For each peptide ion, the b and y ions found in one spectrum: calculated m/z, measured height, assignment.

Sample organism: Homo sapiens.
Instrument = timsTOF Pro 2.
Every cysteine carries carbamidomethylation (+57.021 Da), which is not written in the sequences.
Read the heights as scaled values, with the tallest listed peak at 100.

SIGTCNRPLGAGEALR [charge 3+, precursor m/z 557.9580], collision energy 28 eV
359.2401	16	y3
520.3040	25	y10^2+
545.3042	5	y5
616.3413	21	y6
657.3408	28	y12^2+
673.3628	15	y7
707.8646	59	y13^2+
736.3754	100	y14^2+
786.4468	35	y8
792.9174	27	y15^2+

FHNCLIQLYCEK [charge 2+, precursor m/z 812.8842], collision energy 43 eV
285.1346	64	b2
785.3763	7	b6
840.3920	72	y6
913.4349	45	b7
953.4761	40	y7
1026.5189	86	b8
1066.5602	46	y8
1340.6337	65	y10
1478.6555	100	b11

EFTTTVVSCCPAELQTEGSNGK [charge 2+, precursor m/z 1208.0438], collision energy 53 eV
462.2307	50	y5
580.2613	84	b5
591.2733	43	y6
679.3297	28	b6
692.3210	55	y7
778.3981	67	b7
820.3795	100	y8
1025.4608	71	b9
1133.5433	45	y11
1185.4915	35	b10
1230.5961	42	y12
1390.6267	43	y13
1637.6895	60	y15

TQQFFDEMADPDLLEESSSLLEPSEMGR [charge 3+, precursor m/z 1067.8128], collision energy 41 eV
363.1809	69	y3
505.2405	52	b4
579.2555	33	y5
652.3090	64	b5
676.3083	100	y6
767.3359	69	b6
775.8538	77	y14^2+
805.3509	71	y7
918.4349	80	y8
994.9777	99	y18^2+
1031.5190	24	y9
1118.5510	57	y10
1153.5299	50	y21^2+
1205.5830	34	y11
1213.4830	20	b10
1292.6151	49	y12
1421.6577	41	y13
1422.6332	36	y25^2+
1651.7308	39	b14

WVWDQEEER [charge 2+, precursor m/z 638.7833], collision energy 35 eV
286.1550	51	b2
304.1616	38	y2
433.2041	48	y3
562.2467	19	y4
690.3053	100	y5
805.3323	83	y6
973.4050	7	b7
991.4116	94	y7
1090.4800	64	y8

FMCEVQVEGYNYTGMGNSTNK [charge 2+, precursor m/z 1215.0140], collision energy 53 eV
279.1162	55	b2
362.2034	49	y3
439.1468	46	b3
449.2354	88	y4
563.2784	32	y5
568.1894	51	b4
620.2998	100	y6
667.2578	61	b5
795.3164	73	b6
808.3618	39	y8
894.3848	49	b7
909.4095	34	y9
1023.4274	62	b8
1080.4489	60	b9
1186.5157	53	y11
1349.5791	57	y12
1406.6005	23	y13
1535.6431	43	y14
1634.7115	62	y15

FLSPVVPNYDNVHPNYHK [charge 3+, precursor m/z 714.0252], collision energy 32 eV
348.1918	39	b3
504.7541	66	y8^2+
544.3130	56	b5
561.2780	61	y4
643.3813	97	b6
658.3307	95	y5
700.8207	37	y11^2+
749.3471	100	y12^2+
795.3896	81	y6
798.8813	54	y13^2+
848.4155	34	y14^2+
894.4581	42	y7
896.9419	81	y15^2+
940.4579	56	y16^2+
1123.5280	47	y9
1286.5913	54	y10

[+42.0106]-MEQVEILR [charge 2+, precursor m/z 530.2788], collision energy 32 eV
288.2030	49	y2
303.1009	76	b2
401.2871	58	y3
431.1595	75	b3
530.2279	13	b4
530.3297	71	y4
629.3981	100	y5
757.4567	58	y6
886.4993	69	y7